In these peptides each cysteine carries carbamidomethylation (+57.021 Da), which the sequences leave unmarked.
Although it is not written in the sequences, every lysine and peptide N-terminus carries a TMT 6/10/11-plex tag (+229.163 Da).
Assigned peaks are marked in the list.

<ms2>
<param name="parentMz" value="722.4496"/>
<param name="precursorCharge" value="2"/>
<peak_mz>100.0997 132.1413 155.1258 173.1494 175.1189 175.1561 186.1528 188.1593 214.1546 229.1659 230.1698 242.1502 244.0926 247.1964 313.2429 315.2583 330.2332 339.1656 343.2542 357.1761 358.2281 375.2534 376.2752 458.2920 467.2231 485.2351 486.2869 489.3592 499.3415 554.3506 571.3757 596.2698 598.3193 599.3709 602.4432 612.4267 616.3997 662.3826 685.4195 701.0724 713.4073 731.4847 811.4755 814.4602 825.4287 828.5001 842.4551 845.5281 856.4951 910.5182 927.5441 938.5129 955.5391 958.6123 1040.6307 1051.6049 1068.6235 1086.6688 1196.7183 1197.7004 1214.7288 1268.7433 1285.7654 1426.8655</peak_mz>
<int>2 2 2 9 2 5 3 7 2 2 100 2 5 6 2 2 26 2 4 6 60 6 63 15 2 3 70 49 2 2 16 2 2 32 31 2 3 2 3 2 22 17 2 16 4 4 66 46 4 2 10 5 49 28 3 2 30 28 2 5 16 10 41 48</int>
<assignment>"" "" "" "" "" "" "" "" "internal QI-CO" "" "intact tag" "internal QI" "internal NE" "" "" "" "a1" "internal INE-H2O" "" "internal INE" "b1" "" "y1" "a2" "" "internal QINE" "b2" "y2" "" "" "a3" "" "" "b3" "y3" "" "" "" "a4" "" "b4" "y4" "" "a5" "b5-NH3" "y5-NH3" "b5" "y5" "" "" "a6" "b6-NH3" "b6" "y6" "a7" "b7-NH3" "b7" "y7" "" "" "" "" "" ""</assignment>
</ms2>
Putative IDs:
1. QQINEILK	0.99
Calculated monoisotopic mass: 1442.8863 Da
Matched intensity: 80%
Species: Staphylococcus aureus
Neutral mass: 1442.885 Da
Stretches of unproven order: none

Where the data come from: Material from Staphylococcus aureus was analysed. Two-dimensional thermal proteome profiling (temperature and ticagrelor concentration) was used to find proteins whose stability or abundance changes when Staphylococcus aureus lysate or live cells are exposed to the antiplatelet drug ticagrelor. This was part of a study of drug combinations in Gram-positive bacteria, where ticagrelor synergised with cationic antibiotics. The sample: tmt mix: ticagrelor doses and temperatures (2D thermal proteome profiling). Proteins were cut into peptides with trypsin. The instrument used was Q Exactive.